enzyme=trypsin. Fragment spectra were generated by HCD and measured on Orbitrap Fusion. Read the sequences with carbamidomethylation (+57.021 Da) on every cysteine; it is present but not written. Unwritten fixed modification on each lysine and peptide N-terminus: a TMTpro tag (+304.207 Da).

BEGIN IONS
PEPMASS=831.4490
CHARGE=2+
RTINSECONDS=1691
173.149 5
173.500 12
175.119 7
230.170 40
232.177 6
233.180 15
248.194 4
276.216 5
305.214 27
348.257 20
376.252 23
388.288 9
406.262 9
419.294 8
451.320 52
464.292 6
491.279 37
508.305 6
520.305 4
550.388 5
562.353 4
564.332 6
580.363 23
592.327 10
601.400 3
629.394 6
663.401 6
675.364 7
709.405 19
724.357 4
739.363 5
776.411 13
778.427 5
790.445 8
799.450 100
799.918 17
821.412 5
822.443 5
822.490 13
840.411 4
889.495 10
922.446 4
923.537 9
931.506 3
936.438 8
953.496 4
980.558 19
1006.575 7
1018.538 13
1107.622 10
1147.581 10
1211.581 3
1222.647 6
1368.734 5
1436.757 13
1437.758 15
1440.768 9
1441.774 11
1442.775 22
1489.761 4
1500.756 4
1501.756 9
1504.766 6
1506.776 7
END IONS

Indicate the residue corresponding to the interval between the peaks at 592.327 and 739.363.
Peak-to-peak difference 147.036; matches methionine (M) with oxidation, residue mass 147.035.

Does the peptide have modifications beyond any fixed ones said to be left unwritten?
Yes, oxidation on M4.

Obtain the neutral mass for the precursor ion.
1660.883 Da, which is the difference m/z − 1.00728 multiplied by 2.

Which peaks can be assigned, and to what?
ion	m/z
p-CH4SO²⁺	799.450
y1	451.320
b2	491.279
tag ion	305.214
b1	376.252
y2	580.363
a1	348.257
y3	709.405
b7-CH4SO	1018.538
b5-CH4SO	776.411
y4	822.490
y7-CH4SO	1107.622
b6-CH4SO	889.495
b8-CH4SO	1147.581
b3	592.327
y5	923.537
y6-CH4SO	1006.575
b4-CH4SO	675.364
a3	564.332
y8-CH4SO	1222.647
b4	739.363
p-H2O²⁺	822.443
b6	953.496
b5	840.411
y2-H2O	562.353
b8	1211.581

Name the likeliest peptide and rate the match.
ADTM(+15.99)TLEEK
Estimated confidence: 0.99
Other possibilities: nothing close

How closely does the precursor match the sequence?
The calculated m/z comes out at 831.4492, for an error of -0.3 ppm.

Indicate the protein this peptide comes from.
Neuronal-specific septin-3 (Septin3, Q9WU34), residues 209 to 217; it is shared, with other genes numbering 1.

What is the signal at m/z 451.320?
mz=451.320; ion=y1; description=the last residue (K), charge 1+